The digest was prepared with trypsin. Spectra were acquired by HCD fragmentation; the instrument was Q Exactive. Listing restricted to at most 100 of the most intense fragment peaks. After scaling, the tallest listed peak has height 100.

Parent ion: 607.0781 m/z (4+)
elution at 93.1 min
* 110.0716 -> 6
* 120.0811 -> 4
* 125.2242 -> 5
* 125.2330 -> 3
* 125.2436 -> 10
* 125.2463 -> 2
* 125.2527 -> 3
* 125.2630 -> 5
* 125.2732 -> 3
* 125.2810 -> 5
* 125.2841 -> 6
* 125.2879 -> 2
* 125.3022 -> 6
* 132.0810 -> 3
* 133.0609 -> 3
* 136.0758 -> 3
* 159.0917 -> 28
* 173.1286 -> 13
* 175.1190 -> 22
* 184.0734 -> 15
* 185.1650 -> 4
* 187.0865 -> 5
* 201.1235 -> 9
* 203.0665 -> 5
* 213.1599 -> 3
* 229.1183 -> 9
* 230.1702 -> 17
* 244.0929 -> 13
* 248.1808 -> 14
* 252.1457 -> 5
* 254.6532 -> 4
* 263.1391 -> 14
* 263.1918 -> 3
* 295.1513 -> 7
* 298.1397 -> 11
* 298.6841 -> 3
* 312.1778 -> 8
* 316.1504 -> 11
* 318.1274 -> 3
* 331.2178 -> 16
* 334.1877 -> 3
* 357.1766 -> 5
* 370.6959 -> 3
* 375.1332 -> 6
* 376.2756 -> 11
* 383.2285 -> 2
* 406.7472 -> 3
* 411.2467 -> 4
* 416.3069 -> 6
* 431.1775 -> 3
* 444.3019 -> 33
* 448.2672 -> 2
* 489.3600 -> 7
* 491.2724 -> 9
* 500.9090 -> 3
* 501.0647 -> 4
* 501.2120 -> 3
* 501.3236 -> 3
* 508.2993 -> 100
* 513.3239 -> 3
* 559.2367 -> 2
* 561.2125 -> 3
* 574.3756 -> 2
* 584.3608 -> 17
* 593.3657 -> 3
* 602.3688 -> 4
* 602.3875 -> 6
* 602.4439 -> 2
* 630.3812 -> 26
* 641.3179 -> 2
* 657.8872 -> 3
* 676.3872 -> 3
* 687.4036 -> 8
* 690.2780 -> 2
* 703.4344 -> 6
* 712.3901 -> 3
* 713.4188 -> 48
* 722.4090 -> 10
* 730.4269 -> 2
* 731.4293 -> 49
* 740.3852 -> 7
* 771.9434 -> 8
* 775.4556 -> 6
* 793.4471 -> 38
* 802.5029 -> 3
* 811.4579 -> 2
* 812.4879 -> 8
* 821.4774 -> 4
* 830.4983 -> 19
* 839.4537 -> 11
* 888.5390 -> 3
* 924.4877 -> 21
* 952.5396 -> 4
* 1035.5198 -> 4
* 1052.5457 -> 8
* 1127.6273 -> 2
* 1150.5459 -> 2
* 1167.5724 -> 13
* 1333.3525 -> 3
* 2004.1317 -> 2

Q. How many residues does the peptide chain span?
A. Length: 18 residues.

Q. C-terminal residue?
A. The residue is arginine (R).

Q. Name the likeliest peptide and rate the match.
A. (+229.16)-TLWTVLDSIDQMWVPVHR (prob. 0.99)

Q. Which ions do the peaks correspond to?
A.
| m/z | ion |
|---|---|
| 110.07 | imm. H |
| 159.09 | imm. W |
| 173.13 | internal TV-CO |
| 175.12 | y1 |
| 185.17 | internal VL-CO |
| 201.12 | internal TV |
| 203.07 | internal DS |
| 213.16 | internal VL |
| 229.12 | internal LD |
| 230.17 | whole tag |
| 244.09 | internal DQ |
| 254.65 | y4²⁺ |
| 295.15 | y2-NH3 |
| 298.14 | internal LDS-H2O |
| 312.18 | y2 |
| 316.15 | internal LDS |
| 318.13 | internal MW |
| 331.22 | b1 |
| 334.19 | internal PVH |
| 357.18 | internal IDQ |
| 375.13 | internal DQM |
| 411.25 | y3 |
| 416.31 | a2 |
| 431.18 | internal DSID |
| 444.30 | b2 |
| 491.27 | y4-NH3 |
| 508.30 | y4 |
| 561.21 | internal DQMW |
| 602.39 | a3 |
| 630.38 | b3 |
| 703.43 | a4 |
| 713.42 | b4-H2O |
| 731.43 | b4 |
| 793.45 | y6 |
| 802.50 | a5 |
| 812.49 | b5-H2O |
| 830.50 | b5 |
| 924.49 | y7 |
| 1035.52 | y8-NH3 |
| 1052.55 | y8 |
| 1127.63 | b8-H2O |
| 1150.55 | y9-NH3 |
| 1167.57 | y9 |